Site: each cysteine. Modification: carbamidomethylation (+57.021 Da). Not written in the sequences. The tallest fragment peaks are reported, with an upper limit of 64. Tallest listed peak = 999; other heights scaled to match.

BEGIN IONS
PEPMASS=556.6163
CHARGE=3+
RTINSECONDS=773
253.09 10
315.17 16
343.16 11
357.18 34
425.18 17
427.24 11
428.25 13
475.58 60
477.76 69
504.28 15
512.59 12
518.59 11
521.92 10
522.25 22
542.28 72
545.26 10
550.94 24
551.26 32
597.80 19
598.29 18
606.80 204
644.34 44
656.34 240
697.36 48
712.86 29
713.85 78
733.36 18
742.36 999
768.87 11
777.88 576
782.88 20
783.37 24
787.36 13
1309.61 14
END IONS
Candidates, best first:
1. LAGDVEETRPGAPAER (99%)
Modified residues: none | Molecular formula: C69H114N22O26 | Precursor mass error: -0.2 ppm | Bond coverage: 9 of 15 | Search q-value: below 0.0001 | From protein: Small ribosomal subunit protein bS6 (rpsF, Q1D291) | Measured neutral mass: 1666.827 Da | Order not shown by the fragments: P10-R16
Labelled peaks: 343.16 internal AGDV, 357.18 b(4), 427.24 y(8)++, 477.76 y(9)++, 542.28 y(10)++, 550.94 prec-NH3+++, 551.26 prec-NH3+++ 13C, 597.80 y(11)-H2O++, 598.29 y(11)-NH3++, 606.80 y(11)++, 656.34 y(12)++, 697.36 y(7), 713.85 y(13)++, 733.36 y(14)-H2O++, 742.36 y(14)++, 768.87 y(15)-H2O++, 777.88 y(15)++

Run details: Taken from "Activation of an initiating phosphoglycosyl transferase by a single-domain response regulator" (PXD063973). Sample source (organism): Myxococcus xanthus DK 1622. Sample details: strain: DK1622 background; material: cells. Proteins were proteolysed with trypsin. For these measurements the instrument was Orbitrap Exploris 480 and fragmentation was done by HCD.